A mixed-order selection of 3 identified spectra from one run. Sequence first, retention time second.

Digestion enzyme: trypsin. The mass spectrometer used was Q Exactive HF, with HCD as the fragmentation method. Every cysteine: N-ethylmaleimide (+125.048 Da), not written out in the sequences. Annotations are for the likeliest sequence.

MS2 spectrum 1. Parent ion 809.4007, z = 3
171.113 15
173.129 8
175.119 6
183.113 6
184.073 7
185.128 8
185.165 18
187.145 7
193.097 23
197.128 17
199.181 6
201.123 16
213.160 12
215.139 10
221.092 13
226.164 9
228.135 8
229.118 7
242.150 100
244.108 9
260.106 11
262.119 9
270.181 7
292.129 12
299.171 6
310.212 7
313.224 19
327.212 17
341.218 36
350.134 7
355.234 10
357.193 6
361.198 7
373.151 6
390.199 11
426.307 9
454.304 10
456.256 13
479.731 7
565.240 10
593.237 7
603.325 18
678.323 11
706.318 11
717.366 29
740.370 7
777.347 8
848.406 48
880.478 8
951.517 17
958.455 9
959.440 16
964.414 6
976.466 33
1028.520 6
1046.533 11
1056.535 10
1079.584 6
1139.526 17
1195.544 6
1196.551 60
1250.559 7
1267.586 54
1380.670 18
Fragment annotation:
- b3, 242.150
- y10, 1196.551
- y11, 1267.586
- y7, 848.406
- b4, 341.218
- y8, 976.466
- y6, 717.366
- internal GY-CO, 193.097
- a4, 313.224
- internal LV-CO, 185.165
- y5, 603.325
- y12, 1380.670
- y3, 327.212
- y9, 1139.526
- y8-NH3, 959.440
- internal LG, 171.113
- internal GY, 221.092
- y4, 456.256
- internal YQ, 292.129
- internal LV, 213.160
- b10, 1046.533
- internal QM, 260.106
- b5, 454.304
- a5, 426.307
- internal GW, 244.108
- y2, 226.164
- internal NF, 262.119
- internal AL, 185.128
- internal VLG, 270.181
- y11-NH3, 1250.559
- internal GYE, 350.134
- y8-H2O(2+), 479.731
- b10-H2O, 1028.520
- internal GWL, 357.193
- internal EGW, 373.151
Possible peptides:
1) GALVLGYEGWLAGYQMNFETAK[Label:13C(6)15N(2)] (confidence 0.99)
Eluted at 82.8 min

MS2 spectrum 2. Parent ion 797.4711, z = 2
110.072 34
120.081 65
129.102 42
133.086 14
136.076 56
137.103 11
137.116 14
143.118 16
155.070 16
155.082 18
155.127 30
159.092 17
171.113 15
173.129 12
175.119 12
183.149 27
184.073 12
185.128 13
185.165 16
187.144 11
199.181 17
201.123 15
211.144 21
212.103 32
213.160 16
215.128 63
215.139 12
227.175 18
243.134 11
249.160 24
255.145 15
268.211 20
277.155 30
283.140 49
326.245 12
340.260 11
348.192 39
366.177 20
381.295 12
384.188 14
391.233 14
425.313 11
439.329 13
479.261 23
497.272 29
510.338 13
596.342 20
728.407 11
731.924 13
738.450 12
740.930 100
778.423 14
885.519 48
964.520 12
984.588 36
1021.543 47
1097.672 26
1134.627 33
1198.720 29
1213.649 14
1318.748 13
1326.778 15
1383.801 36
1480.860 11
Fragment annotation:
- y14(2+), 740.930
- imm F, 120.081
- internal PGGA, 283.140
- y7, 885.519
- y13, 1383.801
- y8, 984.588
- internal PGG, 212.103
- y1, 155.127
- y10, 1198.720
- b6, 497.272
- a2, 183.149
- y9, 1097.672
- b6-H2O, 479.261
- b2, 211.144
- y2, 268.211
- y12, 1326.778
- internal PGGAT, 384.188
- b12, 1213.649
- y1-H2O, 137.116
- y14-H2O(2+), 731.924
- y4, 510.338
- y6, 738.450
- y3, 381.295
- y14, 1480.860
Possible peptides:
1) IPGGATLVFEVELLK[Label:13C(6)15N(2)] (confidence 0.99)
Eluted at 83.1 min

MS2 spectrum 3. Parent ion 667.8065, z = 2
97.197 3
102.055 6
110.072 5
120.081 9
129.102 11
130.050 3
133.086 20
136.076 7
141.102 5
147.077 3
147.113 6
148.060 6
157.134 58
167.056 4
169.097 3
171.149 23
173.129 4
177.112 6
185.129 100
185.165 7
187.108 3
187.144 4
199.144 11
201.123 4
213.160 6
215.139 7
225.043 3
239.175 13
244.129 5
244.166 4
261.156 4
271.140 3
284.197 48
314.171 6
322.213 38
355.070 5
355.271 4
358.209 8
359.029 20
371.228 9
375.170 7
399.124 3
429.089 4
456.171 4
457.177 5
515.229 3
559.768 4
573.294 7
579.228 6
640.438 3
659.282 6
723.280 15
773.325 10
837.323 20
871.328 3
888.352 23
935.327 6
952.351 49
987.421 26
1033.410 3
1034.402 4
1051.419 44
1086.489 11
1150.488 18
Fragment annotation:
- b2, 185.129
- a2, 157.134
- y8, 952.351
- b3, 284.197
- y9, 1051.419
- y9-CH4SO, 987.421
- y8-CH4SO, 888.352
- internal VV-CO, 171.149
- y7, 837.323
- y10, 1150.488
- y6, 723.280
- y10-CH4SO, 1086.489
- y1-H2O, 129.102
- internal VV, 199.144
- y7-CH4SO, 773.325
- y2, 375.170
- internal LV-CO, 185.165
- internal VVD, 314.171
- y1, 147.113
- y4, 579.228
- y6-CH4SO, 659.282
- y8-NH3, 935.327
- internal LV, 213.160
- y9-H2O, 1033.410
- y4-CH4SO, 515.229
Possible peptides:
1) ALVVDNGSGM[Oxidation]CK (confidence 0.99)
Eluted at 42.3 min